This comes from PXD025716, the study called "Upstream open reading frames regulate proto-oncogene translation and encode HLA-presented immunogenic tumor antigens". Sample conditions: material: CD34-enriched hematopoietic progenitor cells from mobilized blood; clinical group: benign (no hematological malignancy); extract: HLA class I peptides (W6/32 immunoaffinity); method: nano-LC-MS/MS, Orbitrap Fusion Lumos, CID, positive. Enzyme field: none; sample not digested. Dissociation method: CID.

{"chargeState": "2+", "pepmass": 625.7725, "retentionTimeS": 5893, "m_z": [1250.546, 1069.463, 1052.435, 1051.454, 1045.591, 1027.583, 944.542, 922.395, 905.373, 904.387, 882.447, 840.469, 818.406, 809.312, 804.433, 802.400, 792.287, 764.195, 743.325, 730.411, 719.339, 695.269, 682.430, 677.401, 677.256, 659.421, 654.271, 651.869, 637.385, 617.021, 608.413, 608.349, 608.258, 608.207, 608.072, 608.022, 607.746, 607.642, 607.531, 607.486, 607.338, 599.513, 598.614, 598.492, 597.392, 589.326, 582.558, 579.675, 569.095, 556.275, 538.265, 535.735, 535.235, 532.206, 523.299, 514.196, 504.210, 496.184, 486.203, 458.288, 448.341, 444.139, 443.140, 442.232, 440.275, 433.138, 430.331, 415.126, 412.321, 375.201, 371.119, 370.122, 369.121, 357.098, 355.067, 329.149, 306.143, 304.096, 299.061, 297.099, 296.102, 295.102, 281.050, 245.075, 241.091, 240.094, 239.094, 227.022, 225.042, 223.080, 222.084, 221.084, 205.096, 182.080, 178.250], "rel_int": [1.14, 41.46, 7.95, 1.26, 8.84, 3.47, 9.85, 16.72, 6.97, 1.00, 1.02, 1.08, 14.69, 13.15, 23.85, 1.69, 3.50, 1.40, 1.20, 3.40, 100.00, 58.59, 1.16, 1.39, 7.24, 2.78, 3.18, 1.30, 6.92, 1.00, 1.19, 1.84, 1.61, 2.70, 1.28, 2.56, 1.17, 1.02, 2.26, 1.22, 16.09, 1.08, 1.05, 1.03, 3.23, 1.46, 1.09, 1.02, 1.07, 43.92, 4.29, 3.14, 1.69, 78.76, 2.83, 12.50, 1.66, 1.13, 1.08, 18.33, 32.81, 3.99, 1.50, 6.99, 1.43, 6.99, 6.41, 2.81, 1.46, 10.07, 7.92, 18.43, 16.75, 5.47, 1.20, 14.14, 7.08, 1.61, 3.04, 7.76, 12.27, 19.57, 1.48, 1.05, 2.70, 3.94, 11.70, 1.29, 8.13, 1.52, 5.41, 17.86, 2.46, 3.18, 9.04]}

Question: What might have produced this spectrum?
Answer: GMDEVYNLFY
Est. probability: 99%

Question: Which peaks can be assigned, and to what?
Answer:
719.339 → y5+
532.206 → b5+
695.269 → b6+
556.275 → y4+
1069.463 → b9+
922.395 → b8+
818.406 → y6+
329.149 → y2+
809.312 → b7+
514.196 → b5-H2O+
375.201 → internal-NLF
1052.435 → b9-NH3+
677.256 → b6-H2O+
433.138 → b4+
442.232 → y3+
905.373 → b8-NH3+
538.265 → y4-H2O+
792.287 → b7-NH3+
182.080 → y1+
415.126 → b4-H2O+
504.210 → a5+
304.096 → b3+
1051.454 → b9-H2O+
245.075 → internal-DE
904.387 → b8-H2O+

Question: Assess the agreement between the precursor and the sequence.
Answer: We calculate m/z 625.7735, so the error is -1.7 ppm.

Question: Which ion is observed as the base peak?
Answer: At m/z 719.339 the ion is y5+, which denotes the last 5 residues (YNLFY), charge 1+.

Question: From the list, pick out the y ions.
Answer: y1, y2, y3, y4, y5 and y6.

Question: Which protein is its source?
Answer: Paired amphipathic helix protein Sin3a (SIN3A, Q96ST3), residues 878 to 887.